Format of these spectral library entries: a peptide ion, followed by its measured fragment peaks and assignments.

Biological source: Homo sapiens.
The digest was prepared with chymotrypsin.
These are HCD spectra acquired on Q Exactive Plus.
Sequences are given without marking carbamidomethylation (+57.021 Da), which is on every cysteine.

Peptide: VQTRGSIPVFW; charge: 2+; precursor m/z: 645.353
1) 101.071 <5> Q immonium
2) 101.173 <4>
3) 104.283 <6>
4) 110.071 <4>
5) 120.081 <100> F immonium
6) 129.102 <11>
7) 132.102 <7>
8) 136.075 <10>
9) 146.060 <6>
10) 159.091 <16> W immonium
11) 165.054 <7>
12) 166.086 <5>
13) 169.133 <15> int. PV-CO
14) 173.128 <6> int. SI-CO
15) 175.086 <3>
16) 182.081 <13>
17) 188.070 <77>
18) 197.128 <20> int. PV
19) 199.180 <11>
20) 201.123 <4> int. SI
21) 205.097 <74> y1
22) 210.025 <6>
23) 212.102 <3>
24) 221.128 <3>
25) 227.102 <5>
26) 227.175 <9>
27) 228.134 <3> b2
28) 229.155 <3>
29) 243.133 <4>
30) 245.186 <4>
31) 295.165 <4>
32) 298.139 <5>
33) 298.211 <6>
34) 344.196 <11> int. PVF
35) 352.165 <81> y2
36) 357.717 <3>
37) 363.698 <5>
38) 369.176 <7>
39) 406.242 <6>
40) 411.233 <7> b8-H2O^2
41) 420.239 <17> b8^2
42) 427.254 <6>
43) 438.197 <6>
44) 455.778 <4>
45) 469.770 <3> b9^2
46) 530.256 <3>
47) 540.340 <6>
48) 548.287 <13> y4
49) 629.335 <7> b6
50) 639.040 <4>
51) 639.380 <3>
52) 714.425 <29> a7
53) 726.385 <4>
54) 742.419 <55> b7
55) 766.431 <3>
56) 836.468 <3>
57) 837.469 <4>
58) 839.470 <4> b8
59) 878.997 <3>
60) 910.545 <64> a9
61) 938.540 <96> b9
62) 1057.613 <27> a10
63) 1062.570 <5> y9
64) 1085.608 <37> b10
How sure: high

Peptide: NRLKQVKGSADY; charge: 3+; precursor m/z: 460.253
1) 101.071 <4> Q immonium
2) 102.055 <5>
3) 110.072 <28>
4) 119.049 <8>
5) 120.081 <5>
6) 129.102 <100>
7) 133.043 <4>
8) 136.076 <100> Y immonium
9) 136.086 <4>
10) 155.118 <4>
11) 156.076 <7>
12) 159.092 <3>
13) 165.055 <42>
14) 175.071 <4>
15) 182.081 <68> y1
16) 199.108 <4>
17) 226.155 <4>
18) 228.171 <4> int. VK
19) 240.134 <4>
20) 246.127 <12>
21) 251.103 <6>
22) 254.124 <5> b2-NH3
23) 257.197 <6>
24) 268.177 <6>
25) 271.152 <4> b2
26) 297.109 <9> y2
27) 332.236 <6>
28) 337.197 <6>
29) 351.195 <3>
30) 356.236 <4> a3
31) 384.234 <5> b3
32) 399.896 <5>
33) 400.228 <5>
34) 406.212 <4>
35) 422.578 <15>
36) 434.280 <11> b7^2
37) 449.252 <5>
38) 453.785 <4> b8-H2O^2
39) 454.589 <5>
40) 454.917 <9>
41) 455.248 <14>
42) 489.911 <8>
43) 497.301 <4> b9-H2O^2
44) 511.279 <6>
45) 512.329 <11> b4
46) 516.930 <4>
47) 522.264 <11>
48) 525.799 <7>
49) 527.825 <7>
50) 541.823 <14> b10^2
51) 558.286 <4>
52) 581.305 <11>
53) 585.343 <5>
54) 589.848 <5>
55) 590.339 <9> b11-H2O^2
56) 590.829 <11> b11-NH3^2
57) 599.338 <56> b11^2
58) 609.343 <7>
59) 640.389 <6> b5
60) 680.375 <12>
61) 711.457 <7> a6
62) 734.366 <4>
63) 739.458 <9> b6
64) 793.451 <3>
How sure: high

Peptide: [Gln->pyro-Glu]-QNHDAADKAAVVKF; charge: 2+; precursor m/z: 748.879
1) 110.071 <9> H immonium
2) 120.081 <4> F immonium
3) 129.102 <100>
4) 166.086 <4> y1
5) 178.052 <4>
6) 205.118 <8>
7) 210.025 <27>
8) 212.021 <8>
9) 228.171 <23> int. VK
10) 277.155 <8> y2-NH3
11) 294.181 <56> y2
12) 335.146 <6> a3
13) 363.141 <14> b3
14) 370.244 <4> int. KAAV
15) 393.249 <13> y3
16) 421.214 <4>
17) 437.202 <9>
18) 458.697 <5> b9-H2O^2
19) 467.702 <7> b9^2
20) 478.167 <29> b4
21) 489.224 <5>
22) 503.224 <17> b10^2
23) 503.717 <4>
24) 530.246 <8>
25) 538.759 <24>
26) 543.751 <4> b11-H2O^2
27) 549.204 <24> b5
28) 552.757 <24> b11^2
29) 579.780 <8>
30) 587.732 <5>
31) 588.299 <18>
32) 596.738 <4>
33) 602.294 <11> b12^2
34) 620.243 <17> b6
35) 627.340 <5> y12-H2O^2
36) 636.339 <6> y12^2
37) 666.338 <16> b13^2
38) 675.343 <9>
39) 682.843 <5>
40) 720.414 <6>
41) 720.815 <22>
42) 726.412 <5>
43) 735.265 <25> b7
44) 739.873 <8> precursor-H2O^2
45) 740.372 <14> precursor-H2O^2 isotope
46) 740.864 <4>
47) 742.365 <7>
48) 752.291 <4>
49) 762.485 <6> y7
50) 841.441 <4>
51) 863.357 <6> b8
52) 916.391 <8> b9-H2O
53) 934.400 <6> b9
54) 948.553 <6> y9
55) 1005.436 <17> b10
56) 1019.588 <7> y10
57) 1087.479 <4> b11-NH3
58) 1104.506 <31> b11
59) 1134.613 <5> y11
60) 1174.448 <5>
61) 1192.462 <6>
62) 1203.575 <31> b12
63) 1273.529 <6>
64) 1291.541 <7>
How sure: high

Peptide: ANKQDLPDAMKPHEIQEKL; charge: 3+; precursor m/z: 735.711
1) 101.071 <7> Q immonium
2) 110.071 <31> H immonium
3) 120.081 <6>
4) 129.102 <100>
5) 136.075 <13>
6) 147.076 <6>
7) 166.054 <5>
8) 178.053 <5>
9) 182.081 <8>
10) 186.087 <5> b2
11) 201.123 <6>
12) 205.097 <6>
13) 210.025 <16>
14) 213.086 <6>
15) 226.119 <15>
16) 240.134 <12>
17) 244.092 <4>
18) 260.197 <9> y2
19) 283.128 <7>
20) 284.125 <5> int. PDA
21) 297.155 <6> b3-NH3
22) 304.164 <4>
23) 314.181 <6> b3
24) 357.176 <5> int. QDL
25) 442.239 <9> b4
26) 459.228 <5>
27) 497.272 <8> y8^2
28) 506.271 <11>
29) 557.265 <5> b5
30) 653.331 <5> b6-NH3
31) 662.364 <7> y11^2
32) 670.355 <10> b6
33) 674.019 <11> y17^3
34) 686.684 <5>
35) 698.356 <9>
36) 702.844 <5>
37) 712.355 <5>
38) 714.367 <5>
39) 719.356 <7>
40) 724.038 <7>
41) 729.384 <6>
42) 729.705 <9> precursor-H2O^3
43) 730.038 <14> precursor-NH3^3
44) 768.402 <18> y13^2
45) 780.385 <6>
46) 824.932 <8> y14^2
47) 825.440 <10> y14^2 isotope
48) 862.434 <6>
49) 877.327 <4>
50) 880.924 <6>
51) 882.447 <15> b8
52) 883.437 <4>
53) 891.959 <6>
54) 900.432 <4> b16-NH3^2
55) 937.460 <5> y16-H2O^2
56) 937.966 <13> y16-NH3^2
57) 946.484 <9> y16^2
58) 947.468 <5>
59) 955.999 <7>
60) 973.466 <6> b17^2
61) 993.537 <25> y8
62) 1084.501 <6> b10
63) 1286.657 <6>
64) 1287.656 <8>
How sure: fairly high